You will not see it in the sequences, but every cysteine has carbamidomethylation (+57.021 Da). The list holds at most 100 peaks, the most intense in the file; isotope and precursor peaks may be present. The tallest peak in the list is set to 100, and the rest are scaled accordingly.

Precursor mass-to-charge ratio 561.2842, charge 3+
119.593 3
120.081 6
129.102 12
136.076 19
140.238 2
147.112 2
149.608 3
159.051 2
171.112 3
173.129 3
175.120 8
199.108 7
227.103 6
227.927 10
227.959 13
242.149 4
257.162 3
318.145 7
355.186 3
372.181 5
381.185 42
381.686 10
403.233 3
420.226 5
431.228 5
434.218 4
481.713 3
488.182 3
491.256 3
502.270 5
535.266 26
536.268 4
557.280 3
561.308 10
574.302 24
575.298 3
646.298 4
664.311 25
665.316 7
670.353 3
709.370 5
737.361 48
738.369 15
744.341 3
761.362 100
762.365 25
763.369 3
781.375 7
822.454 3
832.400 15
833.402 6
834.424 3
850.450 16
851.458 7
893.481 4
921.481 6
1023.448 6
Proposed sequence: KQYPGYLAPETCVR, 99%
Modifications: only the fixed ones | Error: +0.8 ppm | Bond coverage: 10 of 13 | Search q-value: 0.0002 | Observed mass: 1680.831 Da | Residues the ladder does not order: K1-Q2, P4-G5, C12-V13
Peak identities: 120.081 (b2-18^2), 136.076 (Imm-Y), 175.120 (y1), 199.108 (PE-28 internal), 227.103 (PE internal), 257.162 (b2), 318.145 (YPG internal), 372.181 (y6-18^2), 381.185 (y6^2), 381.686 (y6^2 M+1), 420.226 (b3), 431.228 (PGYL internal), 434.218 (y3), 488.182 (PETC internal), 502.270 (PGYLA internal), 535.266 (y4), 536.268 (y4 M+1), 557.280 (b5-17), 574.302 (b5), 646.298 (y5-18), 664.311 (y5), 665.316 (y5 M+1), 709.370 (a6), 737.361 (b6), 738.369 (b6 M+1), 744.341 (y6-17), 761.362 (y6), 762.365 (y6 M+1), 763.369 (y6 M+2), 822.454 (a7), 832.400 (y7), 833.402 (y7 M+1), 850.450 (b7), 851.458 (b7 M+1), 921.481 (b8)

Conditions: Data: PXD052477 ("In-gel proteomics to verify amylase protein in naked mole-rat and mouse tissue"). Species listed for the study: Mus musculus and Heterocephalus glaber. The sample: extract: in-gel tryptic digest. The peptides result from digestion with trypsin. How were the spectra acquired? On Orbitrap Exploris 480, using HCD.